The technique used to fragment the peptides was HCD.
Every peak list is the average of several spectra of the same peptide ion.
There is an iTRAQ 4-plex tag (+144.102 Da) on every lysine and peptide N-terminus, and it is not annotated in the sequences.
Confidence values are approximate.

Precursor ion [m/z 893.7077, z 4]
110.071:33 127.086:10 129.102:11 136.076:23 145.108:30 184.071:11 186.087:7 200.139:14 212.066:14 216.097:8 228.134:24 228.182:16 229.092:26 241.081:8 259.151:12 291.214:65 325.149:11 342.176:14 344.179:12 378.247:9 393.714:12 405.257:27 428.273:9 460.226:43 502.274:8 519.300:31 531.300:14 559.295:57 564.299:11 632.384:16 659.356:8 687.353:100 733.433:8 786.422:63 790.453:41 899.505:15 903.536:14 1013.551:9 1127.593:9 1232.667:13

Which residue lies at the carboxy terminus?
Lysine, i.e. K.

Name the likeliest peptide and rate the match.
NSNVQVLNNIGQSSFNDQHVNSQIGTLNNK (99%)

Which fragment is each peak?
110.071 imm. H | 145.108 tag ion | 186.087 int. GQ | 200.139 int. VQ-28 | 216.097 int. QS | 228.134 int. VQ | 229.092 int. NN | 259.151 b1 | 291.214 y1 | 342.176 int. NVQ | 405.257 y2 | 460.226 b3 | 502.274 y3-17 | 519.300 y3 | 531.300 a4 | 559.295 b4 | 632.384 y4 | 659.356 a5 | 687.353 b5 | 733.433 y5 | 786.422 b6 | 790.453 y6 | 899.505 b7 | 903.536 y7 | 1013.551 b8 | 1127.593 b9 | 1232.667 y10

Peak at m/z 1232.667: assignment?
The identity of the m/z 1232.667 peak is y10: the last 10 residues (NSQIGTLNNK), charge 1+.

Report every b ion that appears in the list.
b1, b3, b4, b5, b6, b7, b8 and b9.

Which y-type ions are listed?
y1, y2, y3, y4, y5, y6, y7 and y10.